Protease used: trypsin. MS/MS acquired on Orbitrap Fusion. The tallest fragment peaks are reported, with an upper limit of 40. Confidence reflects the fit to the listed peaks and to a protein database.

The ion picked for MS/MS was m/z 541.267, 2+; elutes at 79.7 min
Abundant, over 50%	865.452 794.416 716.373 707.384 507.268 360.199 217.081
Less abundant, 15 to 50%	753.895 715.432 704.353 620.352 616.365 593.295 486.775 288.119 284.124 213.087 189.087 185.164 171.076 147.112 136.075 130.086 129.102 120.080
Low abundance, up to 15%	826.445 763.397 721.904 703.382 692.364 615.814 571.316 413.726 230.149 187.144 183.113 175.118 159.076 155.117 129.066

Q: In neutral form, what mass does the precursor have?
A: 1080.519 Da, from (m/z − 1.00728) × 2.

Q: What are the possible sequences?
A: TDASSLFGAGR (almost certain)

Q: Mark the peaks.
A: 120.080 (imm(F)), 129.066 (int. GA), 159.076 (int. AS), 175.118 (y1), 189.087 (a2), 217.081 (b2), 288.119 (b3), 360.199 (y4), 507.268 (y5), 620.352 (y6), 707.384 (y7), 794.416 (y8), 865.452 (y9)

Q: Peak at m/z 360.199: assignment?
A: At m/z 360.199: y4, corresponding to the last 4 residues (GAGR), charge 1+.

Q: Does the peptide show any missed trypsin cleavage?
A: Missed sites: 0.

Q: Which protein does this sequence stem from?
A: Metallo-beta-lactamase domain-containing protein (ABID13_002890, A0ABV2FYY3, Enterocloster citroniae), residues 140 to 150; it is shared, with other genes numbering 1.